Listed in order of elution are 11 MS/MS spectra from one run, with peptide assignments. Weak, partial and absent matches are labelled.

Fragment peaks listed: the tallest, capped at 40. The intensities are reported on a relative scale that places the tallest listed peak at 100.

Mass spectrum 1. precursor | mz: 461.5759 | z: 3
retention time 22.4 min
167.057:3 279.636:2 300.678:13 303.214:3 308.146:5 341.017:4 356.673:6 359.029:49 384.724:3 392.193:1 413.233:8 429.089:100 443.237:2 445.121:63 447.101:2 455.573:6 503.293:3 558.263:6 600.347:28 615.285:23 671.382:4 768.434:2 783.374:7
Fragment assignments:
303.214,y2
503.293,y4
600.347,y5
300.678,y5²⁺
671.382,y6
768.434,y7
384.724,y7²⁺
413.233,y8²⁺
443.237,b4
558.263,b5
279.636,b5²⁺
615.285,b6
308.146,b6²⁺
356.673,b7²⁺
783.374,b8
392.193,b8²⁺
455.573,precursor-H2O³⁺
Shortlist:
#1 RSAQDGPAPAEKR, very strong

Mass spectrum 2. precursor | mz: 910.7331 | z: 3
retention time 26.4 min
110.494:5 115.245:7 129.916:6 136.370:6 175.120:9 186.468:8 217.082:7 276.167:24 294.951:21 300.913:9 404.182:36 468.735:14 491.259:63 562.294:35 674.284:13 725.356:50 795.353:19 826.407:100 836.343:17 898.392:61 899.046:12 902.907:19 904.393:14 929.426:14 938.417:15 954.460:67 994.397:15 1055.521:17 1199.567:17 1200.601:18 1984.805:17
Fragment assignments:
175.120,y1
276.167,y2
491.259,y4
562.294,y5
725.356,y6
826.407,y7
954.460,y8
1055.521,y9
1199.567,y11
795.353,y15²⁺
902.907,y17²⁺
938.417,y18²⁺
217.082,b2
468.735,y8-H2O²⁺
929.426,y18-H2O²⁺
836.343,b8-H2O
994.397,b10-H2O
904.393,precursor-H2O³⁺
Shortlist:
#1 SEGSTQTYASQSSSEGSTQTYASQTR isolated at M+1, strong

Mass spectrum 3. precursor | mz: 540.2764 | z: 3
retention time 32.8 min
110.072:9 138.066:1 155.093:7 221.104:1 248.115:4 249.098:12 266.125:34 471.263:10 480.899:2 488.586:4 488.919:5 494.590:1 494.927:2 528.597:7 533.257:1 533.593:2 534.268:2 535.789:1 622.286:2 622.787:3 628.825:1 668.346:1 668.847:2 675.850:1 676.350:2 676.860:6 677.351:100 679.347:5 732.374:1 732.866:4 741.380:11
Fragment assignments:
471.263,y8²⁺
535.789,y9²⁺
628.825,y10²⁺
677.351,y11²⁺
741.380,y12²⁺
494.590,y12³⁺
266.125,b2
668.346,y11-H2O²⁺
732.374,y12-H2O²⁺
732.866,y12-NH3²⁺
248.115,b2-H2O
249.098,b2-NH3
534.268,precursor-H2O³⁺
110.072,imm. H
494.927,y12³⁺+i
668.847,y11-H2O²⁺+i
Shortlist:
#1 HQPWQ[+0.9840]SPERPLSR, very strong

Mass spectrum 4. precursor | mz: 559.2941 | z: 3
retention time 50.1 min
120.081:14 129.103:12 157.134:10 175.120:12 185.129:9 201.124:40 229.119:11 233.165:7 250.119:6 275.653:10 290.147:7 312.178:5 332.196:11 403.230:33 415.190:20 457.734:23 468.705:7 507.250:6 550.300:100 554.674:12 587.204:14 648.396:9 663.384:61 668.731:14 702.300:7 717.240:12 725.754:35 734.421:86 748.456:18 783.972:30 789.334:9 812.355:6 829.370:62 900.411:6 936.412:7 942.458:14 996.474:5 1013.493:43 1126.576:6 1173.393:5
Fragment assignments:
175.120,y1
290.147,y2
403.230,y3
550.300,y4
275.653,y4²⁺
663.384,y5
332.196,y5²⁺
734.421,y6
829.370,b7
415.190,b7²⁺
942.458,b8
1013.493,b9
507.250,b9²⁺
1126.576,b10
996.474,b9-NH3
157.134,internal IA-CO
185.129,internal IA
201.124,internal DI-CO
229.119,internal DI
120.081,imm. F
Shortlist:
#1 LKNEDNDIAIFIDR, very strong

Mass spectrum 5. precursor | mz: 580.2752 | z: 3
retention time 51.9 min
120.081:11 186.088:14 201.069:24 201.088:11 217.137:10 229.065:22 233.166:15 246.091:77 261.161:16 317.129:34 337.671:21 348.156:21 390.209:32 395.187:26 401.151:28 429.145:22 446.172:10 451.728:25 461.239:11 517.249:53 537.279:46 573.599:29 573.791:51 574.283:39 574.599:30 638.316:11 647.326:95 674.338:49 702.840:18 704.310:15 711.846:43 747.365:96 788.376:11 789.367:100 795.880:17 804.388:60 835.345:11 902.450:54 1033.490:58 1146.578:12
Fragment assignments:
390.209,y3
537.279,y4
674.338,y5
337.671,y5²⁺
789.367,y6
395.187,y6²⁺
902.450,y7
451.728,y7²⁺
1033.490,y8
517.249,y8²⁺
1146.578,y9
573.791,y9²⁺
647.326,y10²⁺
711.846,y11²⁺
747.365,y12²⁺
804.388,y13²⁺
246.091,b2
317.129,b3
446.172,b4
638.316,y10-H2O²⁺
702.840,y11-H2O²⁺
795.880,y13-NH3²⁺
229.065,b2-NH3
429.145,b4-NH3
574.599,precursor-NH3³⁺
186.088,internal NA
201.088,internal AE
233.166,internal FI-CO
261.161,internal FI
348.156,internal AEF
461.239,internal AEFI
120.081,imm. F
Shortlist:
#1 MNAEFIMLN[+0.9840]HFSQR, very strong

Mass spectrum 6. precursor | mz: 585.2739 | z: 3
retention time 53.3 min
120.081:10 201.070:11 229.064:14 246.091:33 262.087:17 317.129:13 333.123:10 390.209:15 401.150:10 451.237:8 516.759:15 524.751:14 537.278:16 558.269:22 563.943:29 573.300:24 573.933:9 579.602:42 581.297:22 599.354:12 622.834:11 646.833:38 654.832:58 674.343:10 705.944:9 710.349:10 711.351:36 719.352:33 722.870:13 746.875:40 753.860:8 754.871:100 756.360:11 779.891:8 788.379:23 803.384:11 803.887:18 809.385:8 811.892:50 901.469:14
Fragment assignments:
390.209,y3
537.278,y4
674.343,y5
788.379,y6
901.469,y7
451.237,y7²⁺
524.751,y8²⁺
581.297,y9²⁺
654.832,y10²⁺
719.352,y11²⁺
754.871,y12²⁺
811.892,y13²⁺
246.091,b2
317.129,b3
622.834,y10-CH4SO²⁺
710.349,y11-H2O²⁺
722.870,y12-CH4SO²⁺
779.891,y13-CH4SO²⁺
803.384,y13-NH3²⁺
229.064,b2-NH3
563.943,precursor-CH4SO³⁺
579.602,precursor-NH3³⁺
120.081,imm. F
803.887,y13-NH3²⁺+i
Shortlist:
#1 MNAEFIM[+15.9949]LNHFSQR, strong

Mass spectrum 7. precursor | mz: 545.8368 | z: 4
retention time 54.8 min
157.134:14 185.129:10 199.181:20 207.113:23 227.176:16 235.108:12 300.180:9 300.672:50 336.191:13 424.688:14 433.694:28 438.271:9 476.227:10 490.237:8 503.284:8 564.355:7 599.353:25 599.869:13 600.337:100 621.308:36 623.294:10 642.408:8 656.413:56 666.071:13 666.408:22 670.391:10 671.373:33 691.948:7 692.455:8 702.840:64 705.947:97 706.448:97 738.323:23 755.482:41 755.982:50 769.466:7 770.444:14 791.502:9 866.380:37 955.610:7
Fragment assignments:
503.284,y4
600.337,y5
300.672,y5²⁺
671.373,y6
336.191,y6²⁺
770.444,y7
666.071,y19³⁺
185.129,b2
599.869,b12²⁺
656.413,b13²⁺
705.947,b14²⁺
755.482,b15²⁺
438.271,b5-H2O
157.134,a2
199.181,internal LL-CO
227.176,internal LL
666.408,y19³⁺+i
706.448,b14²⁺+i
755.982,b15²⁺+i
Shortlist:
#1 ALASLGKPLHPLLVVAPN[+0.9840]QLK, weak
#2 ALASLGKPLHPLLVVAPNQ[+0.9840]LK, very weak
Too few site-determining ions to place the modification firmly.

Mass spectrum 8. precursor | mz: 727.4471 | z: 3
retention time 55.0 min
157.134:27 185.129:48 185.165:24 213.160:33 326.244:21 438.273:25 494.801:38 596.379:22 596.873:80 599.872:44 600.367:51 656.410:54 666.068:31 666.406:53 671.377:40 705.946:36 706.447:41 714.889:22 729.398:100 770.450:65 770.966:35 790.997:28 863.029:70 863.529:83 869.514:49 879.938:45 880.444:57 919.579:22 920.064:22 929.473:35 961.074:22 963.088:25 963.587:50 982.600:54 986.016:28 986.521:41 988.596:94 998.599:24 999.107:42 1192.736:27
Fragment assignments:
671.377,y6
770.450,y7
869.514,y8
982.600,y9
1192.736,y11
596.873,y11²⁺
863.029,y16²⁺
919.579,y17²⁺
963.088,y18²⁺
998.599,y19²⁺
666.068,y19³⁺
185.129,b2
988.596,b10
494.801,b10²⁺
599.872,b12²⁺
656.410,b13²⁺
705.946,b14²⁺
790.997,b16²⁺
961.074,b19²⁺
438.273,b5-H2O
157.134,a2
185.165,internal LV-CO
213.160,internal LV
326.244,internal LLV
666.406,y19³⁺+i
706.447,b14²⁺+i
863.529,y16²⁺+i
963.587,y18²⁺+i
999.107,y19²⁺+i
Shortlist:
#1 ALASLGKPLHPLLVVAPN[+0.9840]QLK, weak
#2 ALASLGKPLHPLLVVAPNQ[+0.9840]LK, very weak
Too few site-determining ions to place the modification firmly.

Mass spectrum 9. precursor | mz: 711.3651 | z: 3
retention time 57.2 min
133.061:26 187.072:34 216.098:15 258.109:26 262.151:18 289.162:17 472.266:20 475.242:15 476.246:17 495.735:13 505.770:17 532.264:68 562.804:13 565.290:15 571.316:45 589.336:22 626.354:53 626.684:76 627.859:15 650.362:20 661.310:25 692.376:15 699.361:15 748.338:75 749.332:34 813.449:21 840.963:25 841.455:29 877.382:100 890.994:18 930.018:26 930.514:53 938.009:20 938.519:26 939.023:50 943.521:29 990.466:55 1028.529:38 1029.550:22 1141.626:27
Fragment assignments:
289.162,y2
475.242,y3
532.264,y4
661.310,y5
748.338,y6
877.382,y7
990.466,y8
495.735,y8²⁺
813.449,b7
1141.626,b10
571.316,b10²⁺
627.859,b11²⁺
692.376,b12²⁺
505.770,b9-H2O²⁺
562.804,b10-NH3²⁺
216.098,internal NT
Shortlist:
#1 KELQNTVSQLLESEGWNR isolated at M+1, strong
Probable second peptide in the scan: ADAPVALVVHM[+15.9949]APASVLVDSR (3+), giving b2 187.072, b3 258.109, y2 262.151, y4 476.246, y5 589.336, y9 943.521

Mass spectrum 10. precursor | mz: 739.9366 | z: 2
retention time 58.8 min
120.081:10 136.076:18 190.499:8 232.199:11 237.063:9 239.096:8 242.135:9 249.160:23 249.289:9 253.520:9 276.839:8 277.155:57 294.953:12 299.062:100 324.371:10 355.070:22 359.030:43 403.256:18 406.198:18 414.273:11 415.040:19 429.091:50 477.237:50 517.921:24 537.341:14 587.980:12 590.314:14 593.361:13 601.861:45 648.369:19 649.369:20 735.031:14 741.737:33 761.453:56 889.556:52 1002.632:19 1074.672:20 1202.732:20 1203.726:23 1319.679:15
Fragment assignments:
414.273,y4
648.369,y6
761.453,y7
889.556,y8
1002.632,y9
537.341,y10²⁺
1202.732,y11
601.861,y11²⁺
277.155,b2
406.198,b3
477.237,b4
590.314,b5
249.160,a2
120.081,imm. F
136.076,imm. Y
1203.726,y11+i
Shortlist:
#1 YLEAIKIFSGPLK, very strong

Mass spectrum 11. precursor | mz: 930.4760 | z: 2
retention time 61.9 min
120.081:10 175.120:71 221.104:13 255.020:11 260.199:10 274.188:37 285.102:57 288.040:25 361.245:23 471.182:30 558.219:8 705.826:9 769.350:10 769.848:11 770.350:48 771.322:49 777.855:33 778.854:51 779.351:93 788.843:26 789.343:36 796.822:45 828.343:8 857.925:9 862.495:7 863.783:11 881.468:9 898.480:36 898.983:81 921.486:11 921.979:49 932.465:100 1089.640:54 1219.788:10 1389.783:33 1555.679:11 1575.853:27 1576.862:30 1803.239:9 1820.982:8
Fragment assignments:
260.199,y2
361.245,y3
862.495,y8
1089.640,y11
1389.783,y14
1575.853,y15
285.102,b2
471.182,b3
558.219,b4
771.322,b6
828.343,b7
221.104,b2-CH4SO
898.480,precursor-CH4SO²⁺
921.486,precursor-H2O²⁺
921.979,precursor-NH3²⁺
1576.862,y15+i
Shortlist:
#1 M[+15.9949]HWSNVGGLSGMILTLK, strong

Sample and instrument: The origin of the sample is Homo sapiens. Protease used: trypsin. Frag. method: HCD.